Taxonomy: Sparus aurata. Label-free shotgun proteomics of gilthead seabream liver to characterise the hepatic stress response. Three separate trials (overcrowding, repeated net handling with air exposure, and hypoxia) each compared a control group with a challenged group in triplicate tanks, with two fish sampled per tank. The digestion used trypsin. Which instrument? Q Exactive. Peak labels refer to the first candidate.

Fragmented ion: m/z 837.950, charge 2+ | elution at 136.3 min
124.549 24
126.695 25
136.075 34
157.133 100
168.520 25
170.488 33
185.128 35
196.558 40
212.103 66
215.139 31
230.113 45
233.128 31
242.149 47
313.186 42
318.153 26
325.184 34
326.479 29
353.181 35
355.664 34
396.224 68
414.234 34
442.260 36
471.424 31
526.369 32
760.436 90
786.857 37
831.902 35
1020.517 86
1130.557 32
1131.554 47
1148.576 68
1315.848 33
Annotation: {"a2": 157.133, "y6": 760.436, "y8": 1020.517, "b4-H2O": 396.224, "y9": 1148.576, "QT-H2O internal": 212.103, "IQ internal": 242.149, "y9-NH3": 1131.554, "QT internal": 230.113, "b3": 313.186, "b2": 185.128, "b4": 414.234, "y9-H2O": 1130.557, "TL internal": 215.139}
ID: AIQTLQMELQQIMK, probability 0.90
Modifications: none | Backbone bonds with an ion: 6 of 13 | Residues whose order the peaks leave open: A1-I2, M7-E8, L9-K14